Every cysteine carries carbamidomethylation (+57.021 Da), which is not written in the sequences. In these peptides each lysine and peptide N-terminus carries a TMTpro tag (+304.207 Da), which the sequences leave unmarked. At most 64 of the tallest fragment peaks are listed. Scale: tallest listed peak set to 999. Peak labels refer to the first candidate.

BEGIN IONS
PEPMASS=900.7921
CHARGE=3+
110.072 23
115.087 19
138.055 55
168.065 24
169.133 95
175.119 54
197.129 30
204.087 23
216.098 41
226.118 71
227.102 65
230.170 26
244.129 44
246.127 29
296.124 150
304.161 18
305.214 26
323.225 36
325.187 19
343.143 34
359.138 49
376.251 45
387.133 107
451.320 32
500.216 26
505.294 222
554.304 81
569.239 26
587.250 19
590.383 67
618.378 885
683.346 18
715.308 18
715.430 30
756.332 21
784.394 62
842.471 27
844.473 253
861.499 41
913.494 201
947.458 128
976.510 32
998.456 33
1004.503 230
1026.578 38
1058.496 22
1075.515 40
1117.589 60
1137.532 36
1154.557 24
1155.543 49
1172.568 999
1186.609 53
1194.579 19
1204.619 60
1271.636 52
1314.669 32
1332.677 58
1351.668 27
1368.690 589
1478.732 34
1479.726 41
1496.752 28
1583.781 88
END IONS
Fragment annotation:
mz,ion
175.119,y1 +R
304.161,y2 +E
554.304,y4 +HL
683.346,y5 +E
784.394,y6 +T
947.458,y7 +Y
1075.515,y8 +Q
1172.568,y9 +P
1271.636,y10 +V
1368.690,y11 +P
1496.752,y12 +Q
1583.781,y13 +S
376.251,b1 +A
505.294,b2 +E
618.378,b3 +I
715.430,b4 +P
844.473,b5 +E
1004.503,b6 +C
1117.589,b7 +I
1204.619,b8 +S
1332.677,b9 +Q
1058.496,y8-17
1154.557,y9-18
1155.543,y9-17
1351.668,y11-17
1478.732,y12-18
1479.726,y12-17
1186.609,b8-18
1314.669,b9-18
590.383,a3
976.510,a6
169.133,PV-28 internal
197.129,PV internal
216.098,SQ internal
226.118,QP internal
227.102,PE internal
325.187,QPV internal
387.133,PEC internal
500.216,IPEC internal
587.250,PECIS internal
715.308,PECISQ internal
756.332,PQYTEH internal
110.072,imm H
305.214,tag ion
Possible sequences: {"AEIPECISQPVPQYTEHLER": "high, 99%"}
Mods: only the fixed ones | Formula: C112[13C]7H187N29[15N]2O38S | Mass error: -0.2 ppm | Explained intensity: 84% | Bonds covered: 18 of 19 | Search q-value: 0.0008 | Organism: Python bivittatus | Order taken from the database: H17-L18

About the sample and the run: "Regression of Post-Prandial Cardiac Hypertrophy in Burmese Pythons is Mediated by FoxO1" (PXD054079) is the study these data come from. Organism: Python bivittatus. Experimental condition: material: heart ventricle tissue; mixed: pooled feeding timepoints (TMT multiplex). Enzyme used for proteolysis: trypsin. Measured on Q Exactive HF-X. Multiply charged fragments may be listed at their singly charged m/z, since the data were charge-deconvoluted.